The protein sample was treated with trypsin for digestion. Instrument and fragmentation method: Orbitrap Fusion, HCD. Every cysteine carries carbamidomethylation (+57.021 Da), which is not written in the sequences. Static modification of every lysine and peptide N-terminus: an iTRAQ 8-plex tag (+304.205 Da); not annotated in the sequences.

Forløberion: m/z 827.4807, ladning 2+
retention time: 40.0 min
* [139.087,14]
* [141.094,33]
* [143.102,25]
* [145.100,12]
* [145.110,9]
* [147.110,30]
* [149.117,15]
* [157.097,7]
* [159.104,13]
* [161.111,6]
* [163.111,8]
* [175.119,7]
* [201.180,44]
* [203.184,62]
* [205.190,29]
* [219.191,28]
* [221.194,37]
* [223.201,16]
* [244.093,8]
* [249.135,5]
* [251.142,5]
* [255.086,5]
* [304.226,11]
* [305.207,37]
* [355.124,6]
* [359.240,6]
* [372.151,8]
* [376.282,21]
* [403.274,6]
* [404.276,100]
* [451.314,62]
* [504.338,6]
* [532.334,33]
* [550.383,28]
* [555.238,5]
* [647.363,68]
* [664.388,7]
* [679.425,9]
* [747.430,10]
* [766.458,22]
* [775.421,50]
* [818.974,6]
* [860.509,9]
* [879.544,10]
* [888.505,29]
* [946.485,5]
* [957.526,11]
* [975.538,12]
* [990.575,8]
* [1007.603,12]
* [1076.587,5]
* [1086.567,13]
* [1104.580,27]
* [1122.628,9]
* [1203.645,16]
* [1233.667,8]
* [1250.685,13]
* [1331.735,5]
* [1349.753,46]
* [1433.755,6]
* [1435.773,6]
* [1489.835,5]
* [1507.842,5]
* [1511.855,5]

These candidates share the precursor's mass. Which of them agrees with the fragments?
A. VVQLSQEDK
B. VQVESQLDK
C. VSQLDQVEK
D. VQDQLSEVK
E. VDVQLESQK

D
Matched ions (b and y): 4 for A, 8 for B, 6 for C, 16 for D and 4 for E.

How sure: 0.99
Peak assignments: b1 (404.276), b3 (647.363), y1 (451.314), b4 (775.421), b2 (532.334), b5 (888.505), y2 (550.383), b7 (1104.580), y4 (766.458), a1 (376.282), b8 (1203.645), y8 (1250.685), b7-H2O (1086.567), b6 (975.538), y6 (1007.603), b6-H2O (957.526), a4 (747.430), y5 (879.544), a5 (860.509), y3 (679.425), y7 (1122.628), int(QDQ) (372.151), y6-NH3 (990.575), y8-NH3 (1233.667), int(QD) (244.093), prec-NH3++ (818.974), a2 (504.338), a7 (1076.587)